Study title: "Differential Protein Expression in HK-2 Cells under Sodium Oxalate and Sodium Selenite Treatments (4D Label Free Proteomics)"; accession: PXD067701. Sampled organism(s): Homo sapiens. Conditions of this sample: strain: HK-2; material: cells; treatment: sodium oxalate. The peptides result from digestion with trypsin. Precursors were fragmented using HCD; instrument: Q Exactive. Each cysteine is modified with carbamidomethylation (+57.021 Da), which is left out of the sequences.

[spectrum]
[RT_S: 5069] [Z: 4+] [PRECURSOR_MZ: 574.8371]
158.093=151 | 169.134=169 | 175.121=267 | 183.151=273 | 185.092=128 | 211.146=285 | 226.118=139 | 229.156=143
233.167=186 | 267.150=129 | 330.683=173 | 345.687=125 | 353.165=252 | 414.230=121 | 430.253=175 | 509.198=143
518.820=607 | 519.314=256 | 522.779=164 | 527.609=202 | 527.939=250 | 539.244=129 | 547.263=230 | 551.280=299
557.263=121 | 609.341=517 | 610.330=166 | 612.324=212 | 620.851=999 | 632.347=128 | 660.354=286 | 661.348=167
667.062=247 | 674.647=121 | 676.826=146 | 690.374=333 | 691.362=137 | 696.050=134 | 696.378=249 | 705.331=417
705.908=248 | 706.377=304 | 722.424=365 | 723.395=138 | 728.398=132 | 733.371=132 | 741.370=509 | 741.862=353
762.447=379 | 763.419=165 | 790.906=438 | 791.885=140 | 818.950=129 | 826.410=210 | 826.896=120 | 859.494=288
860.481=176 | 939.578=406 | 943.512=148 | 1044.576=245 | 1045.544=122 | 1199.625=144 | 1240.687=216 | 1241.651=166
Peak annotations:
158.093 → y1-NH3
175.121 → y1
183.151 → a2
211.146 → b2
330.683 → b6++
414.230 → y11+++
430.253 → y7++
522.779 → y9++
609.341 → y5
612.324 → y11-NH3++
620.851 → y11++
660.354 → b6
667.062 → y18+++
696.050 → y19+++
705.908 → y13++
722.424 → y6
728.398 → y20+++
762.447 → y14++
859.494 → y7
1044.576 → y9
1240.687 → y11
What it could be:
  LPSPQHILGLPVGQHIYLSAR (prob. 0.99)
Mods: none | Monoisotopic mass: 2295.2852 Da | Precursor mass error: +14.8 ppm | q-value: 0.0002 | Observed mass: 2295.319 Da | Specificity: one end was not made by the enzyme | Residues the ladder does not order: P4-H6, G9-L10, P11-V12, G13-Q14, Y17-A20